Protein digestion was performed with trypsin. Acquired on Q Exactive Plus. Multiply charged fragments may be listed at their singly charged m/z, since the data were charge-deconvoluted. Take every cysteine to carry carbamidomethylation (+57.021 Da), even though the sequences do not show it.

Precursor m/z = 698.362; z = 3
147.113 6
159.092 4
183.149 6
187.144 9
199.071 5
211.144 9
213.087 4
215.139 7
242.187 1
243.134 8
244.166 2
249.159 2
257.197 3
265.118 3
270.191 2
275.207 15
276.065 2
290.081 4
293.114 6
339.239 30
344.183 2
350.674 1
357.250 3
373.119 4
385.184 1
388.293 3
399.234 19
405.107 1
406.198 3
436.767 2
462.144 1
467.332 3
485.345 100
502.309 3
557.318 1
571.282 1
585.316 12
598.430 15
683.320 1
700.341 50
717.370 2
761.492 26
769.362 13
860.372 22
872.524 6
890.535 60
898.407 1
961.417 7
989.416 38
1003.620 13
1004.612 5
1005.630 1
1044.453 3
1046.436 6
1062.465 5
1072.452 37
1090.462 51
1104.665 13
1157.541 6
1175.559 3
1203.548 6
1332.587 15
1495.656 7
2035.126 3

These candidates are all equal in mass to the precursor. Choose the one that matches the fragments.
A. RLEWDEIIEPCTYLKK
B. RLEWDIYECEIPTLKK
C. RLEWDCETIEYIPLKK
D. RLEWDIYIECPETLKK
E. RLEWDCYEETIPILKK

C, i.e. RLEWDCETIEYIPLKK. Match counts for b and y ions: 8 for A, 8 for B, 21 for C, 8 for D and 11 for E.

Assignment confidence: firm
Fragment annotation: 147.113 y1; 159.092 imm(W); 183.149 int. IP-CO; 187.144 int. TI-CO; 211.144 int. IP; 215.139 int. TI; 242.187 int. LK; 243.134 int. LE; 257.197 y2-H2O; 265.118 int. EY-CO; 270.191 b2; 275.207 y2; 276.065 int. DC; 290.081 int. CE; 293.114 int. EY; 339.239 int. PLK; 344.183 int. ETI; 350.674 b5^2; 388.293 y3; 399.234 b3; 405.107 int. DCE; 406.198 int. IEY; 436.767 y7-H2O^2; 462.144 int. WDC; 467.332 y4-H2O; 485.345 y4; 502.309 y8^2; 557.318 a4; 585.316 b4; 598.430 y5; 683.320 b5-NH3; 700.341 b5; 761.492 y6; 860.372 b6; 872.524 y7-H2O; 890.535 y7; 961.417 a7; 989.416 b7; 1003.620 y8; 1062.465 a8; 1072.452 b8-H2O; 1090.462 b8; 1104.665 y9; 1175.559 a9; 1203.548 b9; 1332.587 b10; 1495.656 b11